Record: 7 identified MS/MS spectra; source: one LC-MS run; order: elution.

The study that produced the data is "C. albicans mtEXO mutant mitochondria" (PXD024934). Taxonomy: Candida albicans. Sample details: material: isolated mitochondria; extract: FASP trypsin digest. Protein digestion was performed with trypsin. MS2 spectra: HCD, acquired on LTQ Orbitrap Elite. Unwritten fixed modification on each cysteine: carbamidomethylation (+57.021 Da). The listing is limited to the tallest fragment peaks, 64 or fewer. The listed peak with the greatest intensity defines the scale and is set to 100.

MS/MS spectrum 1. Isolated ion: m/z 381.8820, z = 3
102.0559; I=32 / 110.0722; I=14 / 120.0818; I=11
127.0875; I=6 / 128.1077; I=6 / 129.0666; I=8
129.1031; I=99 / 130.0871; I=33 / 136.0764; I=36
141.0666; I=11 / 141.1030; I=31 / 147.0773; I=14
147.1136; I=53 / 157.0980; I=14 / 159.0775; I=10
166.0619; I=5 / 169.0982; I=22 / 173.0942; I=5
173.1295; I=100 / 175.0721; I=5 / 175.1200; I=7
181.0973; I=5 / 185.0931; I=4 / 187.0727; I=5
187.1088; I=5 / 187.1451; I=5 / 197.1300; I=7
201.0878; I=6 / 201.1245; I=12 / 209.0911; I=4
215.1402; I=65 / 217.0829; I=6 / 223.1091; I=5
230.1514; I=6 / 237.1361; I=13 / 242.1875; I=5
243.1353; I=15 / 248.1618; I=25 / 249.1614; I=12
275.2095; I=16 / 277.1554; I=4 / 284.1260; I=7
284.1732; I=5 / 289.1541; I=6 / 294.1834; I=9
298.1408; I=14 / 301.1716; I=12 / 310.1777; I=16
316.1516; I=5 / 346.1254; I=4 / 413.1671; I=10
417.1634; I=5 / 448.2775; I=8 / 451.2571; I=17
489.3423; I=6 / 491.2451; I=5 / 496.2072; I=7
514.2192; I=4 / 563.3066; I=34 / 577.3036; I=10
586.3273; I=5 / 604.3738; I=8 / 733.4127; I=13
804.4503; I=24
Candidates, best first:
#1 LEPAEDTLKK	confident
PTMs: none
Chemical formula: C50H86N12O18
Protein: Mitochondrial 37S ribosomal protein MRPS35 (CAALFM_C205300CA, A0A1D8PHE0)
Order not fixed by the main ion series: L1-E2, T7-L8
What each peak is:
102.0559; I=32 = imm(E) / 110.0722; I=14 = unassigned / 120.0818; I=11 = unassigned
127.0875; I=6 = unassigned / 128.1077; I=6 = unassigned / 129.0666; I=8 = unassigned
129.1031; I=99 = y1-H2O / 130.0871; I=33 = y1-NH3 / 136.0764; I=36 = unassigned
141.0666; I=11 = unassigned / 141.1030; I=31 = unassigned / 147.0773; I=14 = unassigned
147.1136; I=53 = y1 / 157.0980; I=14 = unassigned / 159.0775; I=10 = unassigned
166.0619; I=5 = unassigned / 169.0982; I=22 = unassigned / 173.0942; I=5 = unassigned
173.1295; I=100 = unassigned / 175.0721; I=5 = unassigned / 175.1200; I=7 = unassigned
181.0973; I=5 = unassigned / 185.0931; I=4 = unassigned / 187.0727; I=5 = unassigned
187.1088; I=5 = unassigned / 187.1451; I=5 = unassigned / 197.1300; I=7 = unassigned
201.0878; I=6 = unassigned / 201.1245; I=12 = unassigned / 209.0911; I=4 = unassigned
215.1402; I=65 = a2 / 217.0829; I=6 = unassigned / 223.1091; I=5 = unassigned
230.1514; I=6 = unassigned / 237.1361; I=13 = unassigned / 242.1875; I=5 = unassigned
243.1353; I=15 = b2 / 248.1618; I=25 = unassigned / 249.1614; I=12 = unassigned
275.2095; I=16 = y2 / 277.1554; I=4 = unassigned / 284.1260; I=7 = unassigned
284.1732; I=5 = unassigned / 289.1541; I=6 = unassigned / 294.1834; I=9 = unassigned
298.1408; I=14 = internal EPA / 301.1716; I=12 = y8+++ / 310.1777; I=16 = unassigned
316.1516; I=5 = unassigned / 346.1254; I=4 = internal EDT / 413.1671; I=10 = internal PAED
417.1634; I=5 = internal AEDT / 448.2775; I=8 = unassigned / 451.2571; I=17 = y8++
489.3423; I=6 = y4 / 491.2451; I=5 = unassigned / 496.2072; I=7 = unassigned
514.2192; I=4 = internal PAEDT / 563.3066; I=34 = unassigned / 577.3036; I=10 = unassigned
586.3273; I=5 = unassigned / 604.3738; I=8 = y5 / 733.4127; I=13 = y6
804.4503; I=24 = y7

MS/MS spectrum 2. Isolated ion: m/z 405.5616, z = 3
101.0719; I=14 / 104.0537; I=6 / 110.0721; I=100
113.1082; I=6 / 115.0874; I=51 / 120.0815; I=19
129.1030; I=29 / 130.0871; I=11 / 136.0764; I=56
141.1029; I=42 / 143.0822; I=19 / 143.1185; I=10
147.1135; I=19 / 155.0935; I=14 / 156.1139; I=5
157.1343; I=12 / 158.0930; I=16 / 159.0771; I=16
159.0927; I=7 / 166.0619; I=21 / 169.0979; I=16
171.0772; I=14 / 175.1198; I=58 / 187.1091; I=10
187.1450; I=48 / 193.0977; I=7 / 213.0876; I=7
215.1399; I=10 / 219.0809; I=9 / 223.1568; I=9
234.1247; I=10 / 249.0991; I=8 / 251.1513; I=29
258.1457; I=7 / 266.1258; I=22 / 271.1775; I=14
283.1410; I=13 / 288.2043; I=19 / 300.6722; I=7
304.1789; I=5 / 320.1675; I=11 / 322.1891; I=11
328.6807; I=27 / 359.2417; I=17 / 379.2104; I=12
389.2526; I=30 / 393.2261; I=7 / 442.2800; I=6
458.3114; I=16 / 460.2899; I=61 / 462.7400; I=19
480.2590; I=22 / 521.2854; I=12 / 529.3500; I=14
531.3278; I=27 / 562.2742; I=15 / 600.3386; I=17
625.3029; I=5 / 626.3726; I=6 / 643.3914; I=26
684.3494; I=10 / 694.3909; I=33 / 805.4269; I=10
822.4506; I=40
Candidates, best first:
#1 AAIHQYAATLR	confident
PTMs: none
Chemical formula: C54H87N17O15
Protein: Acylglycerone-phosphate reductase (AYR1, A0A1D8PJ12)
Order not fixed by the main ion series: none
What each peak is:
101.0719; I=14 = imm(Q) / 104.0537; I=6 = unassigned / 110.0721; I=100 = imm(H)
113.1082; I=6 = unassigned / 115.0874; I=51 = a2 / 120.0815; I=19 = unassigned
129.1030; I=29 = unassigned / 130.0871; I=11 = unassigned / 136.0764; I=56 = imm(Y)
141.1029; I=42 = unassigned / 143.0822; I=19 = b2 / 143.1185; I=10 = unassigned
147.1135; I=19 = unassigned / 155.0935; I=14 = unassigned / 156.1139; I=5 = unassigned
157.1343; I=12 = unassigned / 158.0930; I=16 = y1-NH3 / 159.0771; I=16 = unassigned
159.0927; I=7 = unassigned / 166.0619; I=21 = unassigned / 169.0979; I=16 = unassigned
171.0772; I=14 = unassigned / 175.1198; I=58 = y1 / 187.1091; I=10 = unassigned
187.1450; I=48 = internal TL-CO / 193.0977; I=7 = unassigned / 213.0876; I=7 = unassigned
215.1399; I=10 = internal TL / 219.0809; I=9 = unassigned / 223.1568; I=9 = internal IH-CO
234.1247; I=10 = unassigned / 249.0991; I=8 = unassigned / 251.1513; I=29 = internal IH
258.1457; I=7 = unassigned / 266.1258; I=22 = internal HQ / 271.1775; I=14 = y2-NH3
283.1410; I=13 = unassigned / 288.2043; I=19 = y2 / 300.6722; I=7 = unassigned
304.1789; I=5 = unassigned / 320.1675; I=11 = unassigned / 322.1891; I=11 = internal AIH
328.6807; I=27 = unassigned / 359.2417; I=17 = unassigned / 379.2104; I=12 = internal IHQ
389.2526; I=30 = y3 / 393.2261; I=7 = b4 / 442.2800; I=6 = y4-H2O
458.3114; I=16 = unassigned / 460.2899; I=61 = y4 / 462.7400; I=19 = unassigned
480.2590; I=22 = y8++ / 521.2854; I=12 = b5 / 529.3500; I=14 = unassigned
531.3278; I=27 = y5 / 562.2742; I=15 = unassigned / 600.3386; I=17 = unassigned
625.3029; I=5 = unassigned / 626.3726; I=6 = unassigned / 643.3914; I=26 = unassigned
684.3494; I=10 = b6 / 694.3909; I=33 = y6 / 805.4269; I=10 = y7-NH3
822.4506; I=40 = y7

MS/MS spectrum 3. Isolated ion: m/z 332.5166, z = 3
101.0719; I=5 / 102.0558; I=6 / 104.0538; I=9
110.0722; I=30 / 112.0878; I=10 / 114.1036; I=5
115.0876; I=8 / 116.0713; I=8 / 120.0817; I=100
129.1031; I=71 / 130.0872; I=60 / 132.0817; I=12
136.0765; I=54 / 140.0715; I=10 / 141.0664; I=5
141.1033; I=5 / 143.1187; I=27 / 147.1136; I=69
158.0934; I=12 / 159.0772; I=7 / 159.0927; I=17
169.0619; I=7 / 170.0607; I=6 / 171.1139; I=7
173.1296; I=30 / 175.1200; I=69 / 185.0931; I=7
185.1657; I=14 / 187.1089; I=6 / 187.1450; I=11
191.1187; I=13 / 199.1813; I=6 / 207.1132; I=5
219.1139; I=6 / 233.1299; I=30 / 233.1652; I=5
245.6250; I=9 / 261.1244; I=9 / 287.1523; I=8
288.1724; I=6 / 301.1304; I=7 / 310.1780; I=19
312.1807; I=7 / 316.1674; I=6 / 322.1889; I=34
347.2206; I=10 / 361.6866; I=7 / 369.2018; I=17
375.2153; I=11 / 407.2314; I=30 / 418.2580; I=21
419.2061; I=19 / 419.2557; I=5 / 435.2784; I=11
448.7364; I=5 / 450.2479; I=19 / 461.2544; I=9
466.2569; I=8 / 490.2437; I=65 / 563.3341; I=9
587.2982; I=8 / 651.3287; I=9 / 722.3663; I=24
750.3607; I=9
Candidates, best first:
#1 VAFRDPYK	confident
PTMs: none
Chemical formula: C47H70N12O12
Protein: Large ribosomal subunit protein uL2 (RPL2, A0A1D8PF08)
Order not fixed by the main ion series: F3-D5
What each peak is:
101.0719; I=5 = unassigned / 102.0558; I=6 = unassigned / 104.0538; I=9 = unassigned
110.0722; I=30 = unassigned / 112.0878; I=10 = imm(R-NH3) / 114.1036; I=5 = unassigned
115.0876; I=8 = unassigned / 116.0713; I=8 = unassigned / 120.0817; I=100 = imm(F)
129.1031; I=71 = y1-H2O / 130.0872; I=60 = y1-NH3 / 132.0817; I=12 = unassigned
136.0765; I=54 = imm(Y) / 140.0715; I=10 = unassigned / 141.0664; I=5 = unassigned
141.1033; I=5 = unassigned / 143.1187; I=27 = a2 / 147.1136; I=69 = y1
158.0934; I=12 = unassigned / 159.0772; I=7 = unassigned / 159.0927; I=17 = unassigned
169.0619; I=7 = unassigned / 170.0607; I=6 = unassigned / 171.1139; I=7 = b2
173.1296; I=30 = unassigned / 175.1200; I=69 = unassigned / 185.0931; I=7 = unassigned
185.1657; I=14 = unassigned / 187.1089; I=6 = unassigned / 187.1450; I=11 = unassigned
191.1187; I=13 = unassigned / 199.1813; I=6 = unassigned / 207.1132; I=5 = unassigned
219.1139; I=6 = unassigned / 233.1299; I=30 = unassigned / 233.1652; I=5 = unassigned
245.6250; I=9 = unassigned / 261.1244; I=9 = unassigned / 287.1523; I=8 = unassigned
288.1724; I=6 = unassigned / 301.1304; I=7 = unassigned / 310.1780; I=19 = y2
312.1807; I=7 = unassigned / 316.1674; I=6 = unassigned / 322.1889; I=34 = unassigned
347.2206; I=10 = unassigned / 361.6866; I=7 = unassigned / 369.2018; I=17 = unassigned
375.2153; I=11 = internal AFR / 407.2314; I=30 = y3 / 418.2580; I=21 = unassigned
419.2061; I=19 = internal FRD / 419.2557; I=5 = unassigned / 435.2784; I=11 = unassigned
448.7364; I=5 = y7++ / 450.2479; I=19 = unassigned / 461.2544; I=9 = unassigned
466.2569; I=8 = unassigned / 490.2437; I=65 = internal AFRD / 563.3341; I=9 = unassigned
587.2982; I=8 = unassigned / 651.3287; I=9 = unassigned / 722.3663; I=24 = unassigned
750.3607; I=9 = unassigned

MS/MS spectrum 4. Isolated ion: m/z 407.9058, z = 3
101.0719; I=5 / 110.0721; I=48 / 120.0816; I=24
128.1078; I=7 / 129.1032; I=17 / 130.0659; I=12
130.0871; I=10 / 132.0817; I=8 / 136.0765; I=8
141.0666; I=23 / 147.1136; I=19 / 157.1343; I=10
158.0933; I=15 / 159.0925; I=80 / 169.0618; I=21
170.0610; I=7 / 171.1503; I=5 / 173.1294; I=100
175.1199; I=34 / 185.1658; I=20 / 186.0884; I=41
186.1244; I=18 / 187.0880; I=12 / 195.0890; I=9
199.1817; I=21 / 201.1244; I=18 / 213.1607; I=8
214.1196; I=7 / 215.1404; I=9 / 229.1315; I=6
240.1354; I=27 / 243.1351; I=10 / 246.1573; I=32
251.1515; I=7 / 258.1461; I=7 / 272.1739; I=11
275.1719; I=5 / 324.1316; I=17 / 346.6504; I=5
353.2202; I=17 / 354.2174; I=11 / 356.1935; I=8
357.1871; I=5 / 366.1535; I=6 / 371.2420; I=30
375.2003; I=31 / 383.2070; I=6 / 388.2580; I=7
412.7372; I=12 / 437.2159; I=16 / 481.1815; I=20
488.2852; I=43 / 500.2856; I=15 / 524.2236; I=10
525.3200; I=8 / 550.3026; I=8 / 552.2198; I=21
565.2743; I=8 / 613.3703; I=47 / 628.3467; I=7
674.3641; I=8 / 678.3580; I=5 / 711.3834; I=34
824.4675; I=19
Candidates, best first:
#1 ANVIIGEHLQK	confident
PTMs: none
Chemical formula: C54H92N16O16
Protein: Mitochondrial import inner membrane translocase subunit (TIM12, Q5AMM6)
Order not fixed by the main ion series: A1-N2, V3-I4, G6-E7
What each peak is:
101.0719; I=5 = imm(Q) / 110.0721; I=48 = imm(H) / 120.0816; I=24 = unassigned
128.1078; I=7 = unassigned / 129.1032; I=17 = y1-H2O / 130.0659; I=12 = unassigned
130.0871; I=10 = y1-NH3 / 132.0817; I=8 = unassigned / 136.0765; I=8 = unassigned
141.0666; I=23 = unassigned / 147.1136; I=19 = y1 / 157.1343; I=10 = unassigned
158.0933; I=15 = a2 / 159.0925; I=80 = unassigned / 169.0618; I=21 = b2-NH3
170.0610; I=7 = unassigned / 171.1503; I=5 = unassigned / 173.1294; I=100 = unassigned
175.1199; I=34 = unassigned / 185.1658; I=20 = unassigned / 186.0884; I=41 = b2
186.1244; I=18 = unassigned / 187.0880; I=12 = unassigned / 195.0890; I=9 = unassigned
199.1817; I=21 = unassigned / 201.1244; I=18 = unassigned / 213.1607; I=8 = unassigned
214.1196; I=7 = unassigned / 215.1404; I=9 = unassigned / 229.1315; I=6 = unassigned
240.1354; I=27 = unassigned / 243.1351; I=10 = unassigned / 246.1573; I=32 = unassigned
251.1515; I=7 = unassigned / 258.1461; I=7 = y2-NH3 / 272.1739; I=11 = unassigned
275.1719; I=5 = y2 / 324.1316; I=17 = internal GEH / 346.6504; I=5 = unassigned
353.2202; I=17 = unassigned / 354.2174; I=11 = unassigned / 356.1935; I=8 = y6++
357.1871; I=5 = unassigned / 366.1535; I=6 = unassigned / 371.2420; I=30 = unassigned
375.2003; I=31 = unassigned / 383.2070; I=6 = unassigned / 388.2580; I=7 = y3
412.7372; I=12 = y7++ / 437.2159; I=16 = internal IGEH / 481.1815; I=20 = unassigned
488.2852; I=43 = unassigned / 500.2856; I=15 = unassigned / 524.2236; I=10 = unassigned
525.3200; I=8 = y4 / 550.3026; I=8 = unassigned / 552.2198; I=21 = unassigned
565.2743; I=8 = unassigned / 613.3703; I=47 = unassigned / 628.3467; I=7 = unassigned
674.3641; I=8 = unassigned / 678.3580; I=5 = unassigned / 711.3834; I=34 = y6
824.4675; I=19 = y7

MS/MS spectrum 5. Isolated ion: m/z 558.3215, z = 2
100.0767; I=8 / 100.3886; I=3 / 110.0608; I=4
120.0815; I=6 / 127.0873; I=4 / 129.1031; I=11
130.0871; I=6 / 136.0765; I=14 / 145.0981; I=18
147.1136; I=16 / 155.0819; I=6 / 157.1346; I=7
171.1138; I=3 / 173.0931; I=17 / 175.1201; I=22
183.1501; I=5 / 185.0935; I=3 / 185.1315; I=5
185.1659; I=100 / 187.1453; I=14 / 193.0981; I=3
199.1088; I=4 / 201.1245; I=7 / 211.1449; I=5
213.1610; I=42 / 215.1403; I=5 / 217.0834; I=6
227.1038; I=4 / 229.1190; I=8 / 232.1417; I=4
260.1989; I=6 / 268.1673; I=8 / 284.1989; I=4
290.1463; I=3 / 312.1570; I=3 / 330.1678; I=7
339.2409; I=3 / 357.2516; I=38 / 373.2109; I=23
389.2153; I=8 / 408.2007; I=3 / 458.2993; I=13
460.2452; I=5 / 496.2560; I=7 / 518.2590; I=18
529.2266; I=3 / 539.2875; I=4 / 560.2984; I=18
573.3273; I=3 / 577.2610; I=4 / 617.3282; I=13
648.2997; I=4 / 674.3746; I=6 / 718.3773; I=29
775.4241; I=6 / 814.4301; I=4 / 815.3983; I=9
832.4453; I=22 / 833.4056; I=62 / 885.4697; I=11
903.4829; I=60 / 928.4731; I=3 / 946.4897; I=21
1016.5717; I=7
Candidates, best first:
#1 VLAGTTDTPLK	confident
PTMs: none
Chemical formula: C49H86N12O17
Protein: Glycerol-3-phosphate dehydrogenase (GUT2, A0A1D8PMP1)
Order not fixed by the main ion series: none
What each peak is:
100.0767; I=8 = unassigned / 100.3886; I=3 = unassigned / 110.0608; I=4 = unassigned
120.0815; I=6 = unassigned / 127.0873; I=4 = unassigned / 129.1031; I=11 = y1-H2O
130.0871; I=6 = y1-NH3 / 136.0765; I=14 = unassigned / 145.0981; I=18 = unassigned
147.1136; I=16 = y1 / 155.0819; I=6 = unassigned / 157.1346; I=7 = internal LA-CO
171.1138; I=3 = internal TP-CO / 173.0931; I=17 = unassigned / 175.1201; I=22 = unassigned
183.1501; I=5 = internal PL-CO / 185.0935; I=3 = unassigned / 185.1315; I=5 = internal LA
185.1659; I=100 = a2 / 187.1453; I=14 = unassigned / 193.0981; I=3 = unassigned
199.1088; I=4 = internal TP / 201.1245; I=7 = unassigned / 211.1449; I=5 = internal PL
213.1610; I=42 = b2 / 215.1403; I=5 = unassigned / 217.0834; I=6 = internal TD
227.1038; I=4 = unassigned / 229.1190; I=8 = unassigned / 232.1417; I=4 = unassigned
260.1989; I=6 = y2 / 268.1673; I=8 = unassigned / 284.1989; I=4 = b3
290.1463; I=3 = unassigned / 312.1570; I=3 = unassigned / 330.1678; I=7 = unassigned
339.2409; I=3 = y3-H2O / 357.2516; I=38 = y3 / 373.2109; I=23 = unassigned
389.2153; I=8 = unassigned / 408.2007; I=3 = unassigned / 458.2993; I=13 = y4
460.2452; I=5 = unassigned / 496.2560; I=7 = unassigned / 518.2590; I=18 = unassigned
529.2266; I=3 = unassigned / 539.2875; I=4 = unassigned / 560.2984; I=18 = unassigned
573.3273; I=3 = y5 / 577.2610; I=4 = unassigned / 617.3282; I=13 = unassigned
648.2997; I=4 = unassigned / 674.3746; I=6 = y6 / 718.3773; I=29 = unassigned
775.4241; I=6 = y7 / 814.4301; I=4 = y8-H2O / 815.3983; I=9 = unassigned
832.4453; I=22 = y8 / 833.4056; I=62 = unassigned / 885.4697; I=11 = y9-H2O
903.4829; I=60 = y9 / 928.4731; I=3 = unassigned / 946.4897; I=21 = unassigned
1016.5717; I=7 = y10

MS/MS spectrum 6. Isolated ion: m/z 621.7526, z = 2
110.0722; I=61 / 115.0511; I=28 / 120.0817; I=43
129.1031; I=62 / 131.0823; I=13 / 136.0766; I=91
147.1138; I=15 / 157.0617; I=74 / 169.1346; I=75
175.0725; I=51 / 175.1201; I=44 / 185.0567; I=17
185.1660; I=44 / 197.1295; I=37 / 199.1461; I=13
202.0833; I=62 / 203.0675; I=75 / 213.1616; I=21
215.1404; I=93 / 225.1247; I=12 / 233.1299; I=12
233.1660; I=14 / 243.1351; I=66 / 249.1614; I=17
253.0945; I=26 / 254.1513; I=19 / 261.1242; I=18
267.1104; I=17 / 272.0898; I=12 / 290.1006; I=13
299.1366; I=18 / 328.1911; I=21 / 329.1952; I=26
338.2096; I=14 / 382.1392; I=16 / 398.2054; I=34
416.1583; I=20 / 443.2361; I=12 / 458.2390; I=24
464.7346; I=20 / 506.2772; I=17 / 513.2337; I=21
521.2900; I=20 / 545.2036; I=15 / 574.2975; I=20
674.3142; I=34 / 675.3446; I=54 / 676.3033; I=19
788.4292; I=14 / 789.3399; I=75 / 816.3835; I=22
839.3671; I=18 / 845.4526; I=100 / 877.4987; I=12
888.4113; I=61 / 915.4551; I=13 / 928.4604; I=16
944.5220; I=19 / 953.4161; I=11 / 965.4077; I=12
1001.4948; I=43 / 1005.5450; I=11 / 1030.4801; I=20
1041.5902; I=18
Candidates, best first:
#1 SDSNYYDHEI	confident
PTMs: none
Chemical formula: C53H71N13O22
Protein: NADH-ubiquinone oxidoreductase chain 3 (NAD3, Q9B8D1)
Order not fixed by the main ion series: S1-D2, H8-I10
What each peak is:
110.0722; I=61 = imm(H) / 115.0511; I=28 = unassigned / 120.0817; I=43 = unassigned
129.1031; I=62 = unassigned / 131.0823; I=13 = unassigned / 136.0766; I=91 = imm(Y)
147.1138; I=15 = unassigned / 157.0617; I=74 = unassigned / 169.1346; I=75 = unassigned
175.0725; I=51 = a2 / 175.1201; I=44 = unassigned / 185.0567; I=17 = b2-H2O
185.1660; I=44 = unassigned / 197.1295; I=37 = unassigned / 199.1461; I=13 = unassigned
202.0833; I=62 = unassigned / 203.0675; I=75 = b2 / 213.1616; I=21 = unassigned
215.1404; I=93 = unassigned / 225.1247; I=12 = unassigned / 233.1299; I=12 = unassigned
233.1660; I=14 = unassigned / 243.1351; I=66 = y2-H2O / 249.1614; I=17 = unassigned
253.0945; I=26 = unassigned / 254.1513; I=19 = unassigned / 261.1242; I=18 = unassigned
267.1104; I=17 = unassigned / 272.0898; I=12 = b3-H2O / 290.1006; I=13 = b3
299.1366; I=18 = unassigned / 328.1911; I=21 = unassigned / 329.1952; I=26 = unassigned
338.2096; I=14 = unassigned / 382.1392; I=16 = internal DHE / 398.2054; I=34 = y3
416.1583; I=20 = internal YDH / 443.2361; I=12 = unassigned / 458.2390; I=24 = unassigned
464.7346; I=20 = unassigned / 506.2772; I=17 = unassigned / 513.2337; I=21 = y4
521.2900; I=20 = unassigned / 545.2036; I=15 = internal YDHE / 574.2975; I=20 = unassigned
674.3142; I=34 = unassigned / 675.3446; I=54 = unassigned / 676.3033; I=19 = y5
788.4292; I=14 = unassigned / 789.3399; I=75 = unassigned / 816.3835; I=22 = unassigned
839.3671; I=18 = y6 / 845.4526; I=100 = unassigned / 877.4987; I=12 = unassigned
888.4113; I=61 = unassigned / 915.4551; I=13 = unassigned / 928.4604; I=16 = unassigned
944.5220; I=19 = unassigned / 953.4161; I=11 = y7 / 965.4077; I=12 = unassigned
1001.4948; I=43 = unassigned / 1005.5450; I=11 = unassigned / 1030.4801; I=20 = unassigned
1041.5902; I=18 = unassigned
Likely co-fragmented peptide: VLDVGCGVGGPGR [z=2] - y1 175.1201, b2 213.1616, b3 328.1911, y3 329.1952, y5 443.2361, y9 816.3835, y10 915.4551, y11 1030.4801

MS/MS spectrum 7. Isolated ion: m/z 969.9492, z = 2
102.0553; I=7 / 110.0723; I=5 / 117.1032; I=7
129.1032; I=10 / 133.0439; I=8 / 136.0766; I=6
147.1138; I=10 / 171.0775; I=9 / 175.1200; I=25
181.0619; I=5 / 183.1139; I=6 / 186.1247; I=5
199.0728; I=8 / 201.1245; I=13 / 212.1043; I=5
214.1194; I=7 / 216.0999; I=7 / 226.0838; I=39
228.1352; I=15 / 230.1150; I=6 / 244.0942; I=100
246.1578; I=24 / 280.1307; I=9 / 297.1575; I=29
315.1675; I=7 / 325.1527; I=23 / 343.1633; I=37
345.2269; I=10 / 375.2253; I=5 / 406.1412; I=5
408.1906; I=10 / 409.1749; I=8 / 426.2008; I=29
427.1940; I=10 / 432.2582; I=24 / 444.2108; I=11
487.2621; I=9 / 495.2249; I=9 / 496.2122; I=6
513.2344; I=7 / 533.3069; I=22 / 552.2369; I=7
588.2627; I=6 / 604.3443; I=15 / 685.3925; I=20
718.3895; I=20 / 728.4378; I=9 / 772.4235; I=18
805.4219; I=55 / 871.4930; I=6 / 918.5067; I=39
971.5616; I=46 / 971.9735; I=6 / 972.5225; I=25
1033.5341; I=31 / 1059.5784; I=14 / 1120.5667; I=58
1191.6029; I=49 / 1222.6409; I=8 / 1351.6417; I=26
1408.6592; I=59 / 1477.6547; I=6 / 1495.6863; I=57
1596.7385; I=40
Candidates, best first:
#1 ENVTSGCASDLSNATSVAR	confident
PTMs: only the fixed ones
Chemical formula: C75H127N25O33S
Protein: I-AAA protease (YME1, A0A1D8PME0)
Order not fixed by the main ion series: E1-N2
What each peak is:
102.0553; I=7 = a1 / 110.0723; I=5 = unassigned / 117.1032; I=7 = unassigned
129.1032; I=10 = unassigned / 133.0439; I=8 = imm(C(cam)) / 136.0766; I=6 = unassigned
147.1138; I=10 = unassigned / 171.0775; I=9 = unassigned / 175.1200; I=25 = y1
181.0619; I=5 = unassigned / 183.1139; I=6 = internal VT-H2O / 186.1247; I=5 = internal NV-CO
199.0728; I=8 = unassigned / 201.1245; I=13 = internal VT / 212.1043; I=5 = unassigned
214.1194; I=7 = internal NV / 216.0999; I=7 = a2 / 226.0838; I=39 = b2-H2O
228.1352; I=15 = unassigned / 230.1150; I=6 = unassigned / 244.0942; I=100 = b2
246.1578; I=24 = y2 / 280.1307; I=9 = unassigned / 297.1575; I=29 = unassigned
315.1675; I=7 = a3 / 325.1527; I=23 = b3-H2O / 343.1633; I=37 = b3
345.2269; I=10 = y3 / 375.2253; I=5 = unassigned / 406.1412; I=5 = internal TSGC
408.1906; I=10 = unassigned / 409.1749; I=8 = unassigned / 426.2008; I=29 = b4-H2O
427.1940; I=10 = unassigned / 432.2582; I=24 = y4 / 444.2108; I=11 = b4
487.2621; I=9 = unassigned / 495.2249; I=9 = unassigned / 496.2122; I=6 = unassigned
513.2344; I=7 = b5-H2O / 533.3069; I=22 = y5 / 552.2369; I=7 = unassigned
588.2627; I=6 = b6 / 604.3443; I=15 = y6 / 685.3925; I=20 = unassigned
718.3895; I=20 = y7 / 728.4378; I=9 = unassigned / 772.4235; I=18 = unassigned
805.4219; I=55 = y8 / 871.4930; I=6 = unassigned / 918.5067; I=39 = y9
971.5616; I=46 = unassigned / 971.9735; I=6 = unassigned / 972.5225; I=25 = unassigned
1033.5341; I=31 = y10 / 1059.5784; I=14 = unassigned / 1120.5667; I=58 = y11
1191.6029; I=49 = y12 / 1222.6409; I=8 = unassigned / 1351.6417; I=26 = y13
1408.6592; I=59 = y14 / 1477.6547; I=6 = unassigned / 1495.6863; I=57 = y15
1596.7385; I=40 = y16
Likely co-fragmented peptide: VQTGTTQYSTVSPNVEVK [z=2] - y1 147.1138, b2 228.1352, y3 375.2253, y6 685.3925, y7 772.4235, y8 871.4930, y10 1059.5784, y11 1222.6409